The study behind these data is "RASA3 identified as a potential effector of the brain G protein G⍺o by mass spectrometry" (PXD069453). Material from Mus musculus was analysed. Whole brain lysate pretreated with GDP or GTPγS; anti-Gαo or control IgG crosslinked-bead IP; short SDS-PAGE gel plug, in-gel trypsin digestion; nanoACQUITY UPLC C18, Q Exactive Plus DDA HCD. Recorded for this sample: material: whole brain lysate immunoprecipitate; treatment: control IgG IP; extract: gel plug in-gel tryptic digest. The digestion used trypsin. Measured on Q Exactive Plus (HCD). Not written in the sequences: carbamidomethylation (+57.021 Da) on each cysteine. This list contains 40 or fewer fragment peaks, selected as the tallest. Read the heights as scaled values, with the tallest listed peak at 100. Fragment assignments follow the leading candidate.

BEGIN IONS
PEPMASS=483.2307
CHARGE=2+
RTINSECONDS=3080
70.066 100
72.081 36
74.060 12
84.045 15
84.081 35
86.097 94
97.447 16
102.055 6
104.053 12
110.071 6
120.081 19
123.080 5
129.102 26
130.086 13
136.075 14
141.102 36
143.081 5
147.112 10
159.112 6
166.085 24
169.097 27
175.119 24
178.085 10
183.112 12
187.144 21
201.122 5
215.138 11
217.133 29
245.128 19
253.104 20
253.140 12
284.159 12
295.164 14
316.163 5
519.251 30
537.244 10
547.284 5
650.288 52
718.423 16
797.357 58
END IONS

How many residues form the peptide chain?
8 residues in total.

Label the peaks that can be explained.
ion	m/z
y1	175.119
y4	519.251
y5	650.288
y6	797.357
b2	169.097
b3	316.163
a2	141.102
int. PF-CO	217.133
int. PF	245.128
immonium P	70.066
immonium E-H2O	84.045
immonium E	102.055
immonium M	104.053
immonium F	120.081

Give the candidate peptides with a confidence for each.
APFMSQER, probability 0.90

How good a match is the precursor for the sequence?
By calculation the m/z is 483.2291, which means an error of +3.3 ppm.

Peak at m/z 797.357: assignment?
For m/z 797.357, the assignment is y6: the last 6 residues (FMSQER), charge 1+.

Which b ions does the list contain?
b2 and b3.

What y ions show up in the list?
y1, y4, y5 and y6.